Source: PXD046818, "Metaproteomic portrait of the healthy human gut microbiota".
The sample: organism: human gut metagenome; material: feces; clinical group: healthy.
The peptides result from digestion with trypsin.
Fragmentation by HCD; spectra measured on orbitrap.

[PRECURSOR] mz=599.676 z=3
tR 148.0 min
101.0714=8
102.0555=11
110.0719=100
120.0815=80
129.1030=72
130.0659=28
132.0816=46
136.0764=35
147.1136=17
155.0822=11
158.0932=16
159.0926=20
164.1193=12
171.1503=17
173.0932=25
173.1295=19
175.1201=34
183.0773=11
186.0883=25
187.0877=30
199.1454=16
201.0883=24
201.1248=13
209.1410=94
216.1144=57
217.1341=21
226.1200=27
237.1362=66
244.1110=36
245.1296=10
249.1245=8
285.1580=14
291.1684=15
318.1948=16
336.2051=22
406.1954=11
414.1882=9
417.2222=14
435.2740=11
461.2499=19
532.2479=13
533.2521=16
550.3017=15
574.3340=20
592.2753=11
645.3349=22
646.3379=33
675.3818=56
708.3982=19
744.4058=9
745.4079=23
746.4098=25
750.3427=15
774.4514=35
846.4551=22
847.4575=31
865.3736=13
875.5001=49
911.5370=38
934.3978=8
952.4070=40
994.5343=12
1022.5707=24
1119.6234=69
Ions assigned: y1 +R (175.1201); y4 +SQA (461.2499); y5 +L (574.3340); y6 +T (675.3818); y7 +V (774.4514); y8 +T (875.5001); y9 +F (1022.5707); y10 +P (1119.6234); b2 +HV (237.1362); b3 +V (336.2051); b4 +V (435.2740); b5 +D (550.3017); y1-NH3 (158.0932); b3-H2O (318.1948); a2 (209.1410); internal VV-CO (171.1503); internal TV-CO (173.1295); internal VV (199.1454); internal TV (201.1248); internal PF-CO (217.1341); internal PF (245.1296); internal FT (249.1245); immonium Q (101.0714); immonium H (110.0719); immonium F (120.0815)
Candidates:
- HVVVDKPFTVTLSQAR [99%]
PTMs: none
Matched intensity: 48%
Bond coverage: 12 of 15
Precursor neutral mass: 1796.006 Da